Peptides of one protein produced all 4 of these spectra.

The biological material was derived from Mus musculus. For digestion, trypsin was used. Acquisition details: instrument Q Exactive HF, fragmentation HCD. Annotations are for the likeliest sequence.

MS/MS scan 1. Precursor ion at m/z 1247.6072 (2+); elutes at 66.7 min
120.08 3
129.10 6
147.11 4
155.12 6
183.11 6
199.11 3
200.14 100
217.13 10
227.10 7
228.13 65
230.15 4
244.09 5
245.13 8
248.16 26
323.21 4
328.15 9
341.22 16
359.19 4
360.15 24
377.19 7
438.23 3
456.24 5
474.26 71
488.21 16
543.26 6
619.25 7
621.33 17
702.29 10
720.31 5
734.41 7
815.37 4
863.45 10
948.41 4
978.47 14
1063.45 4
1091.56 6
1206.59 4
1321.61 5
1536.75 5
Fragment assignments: 147.11: y(1) | 248.16: y(2) | 474.26: y(4) | 621.33: y(5) | 734.41: y(6) | 863.45: y(7) | 978.47: y(8) | 1091.56: y(9) | 1206.59: y(10) | 1321.61: y(11) | 228.13: b(2) | 341.22: b(3) | 129.10: y(1)-H2O | 230.15: y(2)-H2O | 359.19: y(3)-H2O | 456.24: y(4)-H2O | 323.21: b(3)-H2O | 200.14: a(2) | 199.11: int PE-CO | 217.13: int PF-CO | 227.10: int PE | 244.09: int DQ | 245.13: int PF | 328.15: int PET | 360.15: int PFD | 488.21: int PFDQ | 619.25: int PFDQM | 720.31: int PFDQMT | 120.08: immonium F
Proposed sequence: NIIPFDQMTIDDLN(deam)EIFPETK, 99%

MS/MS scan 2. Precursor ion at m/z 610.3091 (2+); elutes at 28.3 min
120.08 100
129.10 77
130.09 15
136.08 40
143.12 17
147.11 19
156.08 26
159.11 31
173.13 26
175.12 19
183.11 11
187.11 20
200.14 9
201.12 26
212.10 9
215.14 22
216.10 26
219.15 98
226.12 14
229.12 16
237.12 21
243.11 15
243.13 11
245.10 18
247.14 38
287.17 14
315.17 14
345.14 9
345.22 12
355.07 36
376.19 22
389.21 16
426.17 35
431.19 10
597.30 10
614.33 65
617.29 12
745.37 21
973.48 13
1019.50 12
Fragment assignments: 147.11: y(1) | 389.21: y(3) | 614.33: y(5) | 745.37: y(6) | 973.48: y(8) | 247.14: b(2) | 376.19: b(3) | 129.10: y(1)-H2O | 130.09: y(1)-NH3 | 597.30: y(5)-NH3 | 219.15: a(2) | 201.12: int VE-CO | 226.12: int PQ | 229.12: int VE | 243.11: int QN | 120.08: immonium F
Proposed sequence: FVEVMPQNQK, 99%

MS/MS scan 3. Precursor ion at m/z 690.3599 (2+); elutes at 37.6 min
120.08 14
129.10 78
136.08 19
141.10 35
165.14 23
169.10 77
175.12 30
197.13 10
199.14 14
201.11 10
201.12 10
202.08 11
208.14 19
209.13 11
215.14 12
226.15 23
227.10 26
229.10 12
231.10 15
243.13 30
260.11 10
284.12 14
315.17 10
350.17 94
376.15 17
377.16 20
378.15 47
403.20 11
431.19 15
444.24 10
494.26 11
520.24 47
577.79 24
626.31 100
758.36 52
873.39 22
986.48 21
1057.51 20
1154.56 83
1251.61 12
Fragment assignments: 175.12: y(1) | 758.36: y(5) | 873.39: y(6) | 986.48: y(7) | 1057.51: y(8) | 1154.56: y(9) | 577.79: y(9)^2+ | 1251.61: y(10) | 626.31: y(10)^2+ | 226.15: b(2) | 208.14: b(2)-H2O | 209.13: b(2)-NH3 | 494.26: int PPAID | 136.08: immonium Y
Proposed sequence: KPPAIDWAYYR, 99%

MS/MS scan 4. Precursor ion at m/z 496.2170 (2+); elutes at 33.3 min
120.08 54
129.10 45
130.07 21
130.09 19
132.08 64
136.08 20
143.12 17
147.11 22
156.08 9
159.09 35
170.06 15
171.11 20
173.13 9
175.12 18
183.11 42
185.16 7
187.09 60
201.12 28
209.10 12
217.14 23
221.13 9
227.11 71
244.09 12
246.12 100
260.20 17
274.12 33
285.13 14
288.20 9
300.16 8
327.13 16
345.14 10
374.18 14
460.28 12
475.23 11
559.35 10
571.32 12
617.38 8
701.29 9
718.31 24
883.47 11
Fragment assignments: 227.11: y(2) | 374.18: y(3) | 475.23: y(4) | 718.31: y(6) | 274.12: b(2) | 209.10: y(2)-H2O | 701.29: y(6)-NH3 | 246.12: a(2) | 327.13: int NET-H2O | 345.14: int NET | 120.08: immonium F | 159.09: immonium W
Proposed sequence: SWNETFHA, 98%

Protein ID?
ATP synthase peripheral stalk subunit d, mitochondrial (Atp5pd, Q9DCX2).

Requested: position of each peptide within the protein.
FVEVMPQNQK (16-25), SWNETFHA (33-40), KPPAIDWAYYR (48-58), NIIPFDQMTIDDLNEIFPETK (124-144).

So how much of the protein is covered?
The peptides include 50 of the 161 residues of the protein (31%).